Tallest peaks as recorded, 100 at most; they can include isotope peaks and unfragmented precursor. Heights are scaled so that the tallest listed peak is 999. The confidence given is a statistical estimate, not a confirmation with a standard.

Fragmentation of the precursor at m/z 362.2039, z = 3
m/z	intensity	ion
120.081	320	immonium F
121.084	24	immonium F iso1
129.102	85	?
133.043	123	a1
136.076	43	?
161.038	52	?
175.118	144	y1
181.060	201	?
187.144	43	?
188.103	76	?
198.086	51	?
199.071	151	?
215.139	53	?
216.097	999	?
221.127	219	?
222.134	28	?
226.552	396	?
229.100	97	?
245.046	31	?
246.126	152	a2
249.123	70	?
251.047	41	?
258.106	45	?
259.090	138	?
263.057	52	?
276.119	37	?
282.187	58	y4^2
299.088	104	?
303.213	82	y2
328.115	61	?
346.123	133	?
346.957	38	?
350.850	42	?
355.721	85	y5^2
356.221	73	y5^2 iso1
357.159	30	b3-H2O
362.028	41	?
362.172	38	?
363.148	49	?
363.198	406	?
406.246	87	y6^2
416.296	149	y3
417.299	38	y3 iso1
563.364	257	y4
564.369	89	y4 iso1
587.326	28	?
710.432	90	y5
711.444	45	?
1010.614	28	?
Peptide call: C(cam)LTFFLKR
Estimated probability: 0.99
Formula: C51H81N13O11S
Calculated mass: 1083.5899 Da
Precursor error: -0.0 ppm
Explained intensity: 32%
Backbone bonds with an ion: 6 of 7
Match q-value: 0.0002
Source protein: Tfp pilus assembly protein, ATPase PilM (CBS1_05865, A0ABX5QS41)
Location: 103-110
Protein's organism: Fervidobacterium changbaicum

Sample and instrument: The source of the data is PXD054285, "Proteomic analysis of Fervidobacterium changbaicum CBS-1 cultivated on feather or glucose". The origin of the sample is Fervidobacterium changbaicum. Comparative shotgun proteomics of the thermophilic bacterium Fervidobacterium changbaicum CBS-1 grown anaerobically on chicken feather or glucose as sole carbon source. Cellular proteome and exoproteome were analysed to find enzymes involved in feather keratin degradation. Sample conditions: strain: CBS-1; genome: CP026721. For digestion, trypsin was used. Spectra from Orbitrap Exploris 480.